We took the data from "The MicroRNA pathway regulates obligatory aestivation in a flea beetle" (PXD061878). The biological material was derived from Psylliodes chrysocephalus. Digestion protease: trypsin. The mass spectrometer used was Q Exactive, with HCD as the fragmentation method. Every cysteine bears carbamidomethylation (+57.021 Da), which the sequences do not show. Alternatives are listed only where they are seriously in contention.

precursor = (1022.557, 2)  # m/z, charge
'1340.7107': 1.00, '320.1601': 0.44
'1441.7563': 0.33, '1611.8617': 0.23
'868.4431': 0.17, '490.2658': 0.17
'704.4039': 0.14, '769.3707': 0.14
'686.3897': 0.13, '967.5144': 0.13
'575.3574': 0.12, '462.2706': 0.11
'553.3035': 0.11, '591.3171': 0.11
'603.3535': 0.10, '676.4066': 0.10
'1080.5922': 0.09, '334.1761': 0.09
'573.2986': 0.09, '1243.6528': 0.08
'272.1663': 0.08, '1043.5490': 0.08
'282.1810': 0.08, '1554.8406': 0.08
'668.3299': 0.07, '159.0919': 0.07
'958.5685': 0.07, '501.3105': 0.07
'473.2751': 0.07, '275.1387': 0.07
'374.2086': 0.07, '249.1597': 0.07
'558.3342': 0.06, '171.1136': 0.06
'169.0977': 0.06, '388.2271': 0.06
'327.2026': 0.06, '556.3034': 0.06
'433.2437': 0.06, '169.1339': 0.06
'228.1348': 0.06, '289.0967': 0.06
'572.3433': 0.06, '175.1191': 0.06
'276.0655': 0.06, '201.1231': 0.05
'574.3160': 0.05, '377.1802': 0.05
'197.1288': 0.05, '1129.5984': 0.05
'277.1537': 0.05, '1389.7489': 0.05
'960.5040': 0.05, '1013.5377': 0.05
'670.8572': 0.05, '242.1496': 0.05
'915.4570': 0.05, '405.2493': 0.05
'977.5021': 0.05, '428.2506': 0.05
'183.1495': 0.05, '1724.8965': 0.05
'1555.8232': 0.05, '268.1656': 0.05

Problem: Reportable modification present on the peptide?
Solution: No reportable modification.

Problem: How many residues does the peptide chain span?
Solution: It has 19 residues.

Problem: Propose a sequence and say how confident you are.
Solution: {"GVYLGLTPYLVVTDATYAK": "99%"}

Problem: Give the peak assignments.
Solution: 553.3035 y5 | 668.3299 y6 +D | 769.3707 y7 +T | 868.4431 y8 +V | 967.5144 y9 +V | 1080.5922 y10 +L | 1243.6528 y11 +Y | 1340.7107 y12 +P | 670.8572 y12 2+ | 1441.7563 y13 +T | 1554.8406 y14 +L | 1611.8617 y15 +G | 320.1601 b3 +GVY | 433.2437 b4 +L | 490.2658 b5 +G | 603.3535 b6 +L | 704.4039 b7 +T | 201.1231 y2-NH3 | 686.3897 b7-H2O | 405.2493 a4 | 462.2706 a5 | 575.3574 a6 | 676.4066 a7 | 1013.5377 prec-H2O 2+ | 171.1136 int. LG | 249.1597 int. YL-CO | 277.1537 int. YL | 334.1761 int. YLG | 374.2086 int. PYL | 473.2751 int. PYLV | 572.3433 int. PYLVV

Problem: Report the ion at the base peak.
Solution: The peak at m/z 1340.7107 is y12: the last 12 residues (PYLVVTDATYAK), charge 1+.